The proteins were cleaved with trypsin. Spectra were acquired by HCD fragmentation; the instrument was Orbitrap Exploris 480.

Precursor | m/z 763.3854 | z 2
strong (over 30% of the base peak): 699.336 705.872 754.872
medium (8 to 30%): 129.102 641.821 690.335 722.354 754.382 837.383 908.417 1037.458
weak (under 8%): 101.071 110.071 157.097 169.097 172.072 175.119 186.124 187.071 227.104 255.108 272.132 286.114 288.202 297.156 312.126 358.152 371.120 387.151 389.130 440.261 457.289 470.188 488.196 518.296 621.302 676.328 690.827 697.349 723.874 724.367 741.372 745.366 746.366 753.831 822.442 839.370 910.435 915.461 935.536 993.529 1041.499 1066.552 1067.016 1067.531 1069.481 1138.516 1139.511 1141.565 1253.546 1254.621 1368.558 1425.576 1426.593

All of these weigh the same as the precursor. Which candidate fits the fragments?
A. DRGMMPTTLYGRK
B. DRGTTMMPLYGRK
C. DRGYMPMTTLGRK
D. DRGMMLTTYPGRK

Answer: D
Ion matches (b and y): 6 for A, 4 for B, 4 for C and 9 for D.

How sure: 0.99
Assigned peaks: 129.102 [y_1-H2O], 255.108 [b_2-NH3], 272.132 [b_2], 312.126 [b_3-NH3], 440.261 [y_4-NH3], 457.289 [y_4], 690.335 [b_12 2+], 697.349 [y_12-NH3 2+], 705.872 [y_12 2+], 754.382 [precursor-H2O 2+], 754.872 [precursor-NH3 2+], 822.442 [y_7], 935.536 [y_8], 1066.552 [y_9], 1069.481 [b_9], 1254.621 [y_11]
Likely co-fragmented peptide: VGDDTEADTCTEIR (2+, m/z 762.83): 157.097 [b_2], 175.119 [y_1], 288.202 [y_2], 387.151 [b_4], 488.196 [b_5], 518.296 [y_4], 621.302 [y_5], 722.354 [y_6], 837.383 [y_7], 908.417 [y_8], 1037.458 [y_9], 1368.558 [y_12], 1425.576 [y_13]